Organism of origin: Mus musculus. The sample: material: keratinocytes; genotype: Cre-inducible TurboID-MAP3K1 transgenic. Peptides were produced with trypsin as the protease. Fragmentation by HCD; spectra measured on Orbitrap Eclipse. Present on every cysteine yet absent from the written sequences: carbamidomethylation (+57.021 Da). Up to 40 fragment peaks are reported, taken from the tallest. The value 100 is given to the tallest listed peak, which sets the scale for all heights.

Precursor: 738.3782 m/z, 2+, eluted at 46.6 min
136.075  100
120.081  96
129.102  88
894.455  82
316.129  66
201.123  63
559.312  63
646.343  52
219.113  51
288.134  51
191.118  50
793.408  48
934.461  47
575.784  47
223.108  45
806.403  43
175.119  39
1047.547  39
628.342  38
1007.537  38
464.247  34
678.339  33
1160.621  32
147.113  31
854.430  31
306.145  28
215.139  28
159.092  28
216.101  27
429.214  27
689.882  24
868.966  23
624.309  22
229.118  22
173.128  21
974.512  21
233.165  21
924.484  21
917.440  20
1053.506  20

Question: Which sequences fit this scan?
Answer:
  WELLQQVDTSTR, probability 0.85
  other, probability 0.15

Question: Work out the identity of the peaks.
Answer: 316.129 [b2], 288.134 [a2], 934.461 [y8], 806.403 [y7], 175.119 [y1], 1047.547 [y9], 464.247 [y4], 678.339 [y6], 1160.621 [y10], 159.092 [imm W], 429.214 [b3], 917.440 [y8-NH3]

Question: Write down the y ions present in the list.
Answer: y1, y4, y6, y7, y8, y9 and y10.

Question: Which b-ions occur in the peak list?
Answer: b2 and b3.

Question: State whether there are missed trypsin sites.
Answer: No site was missed.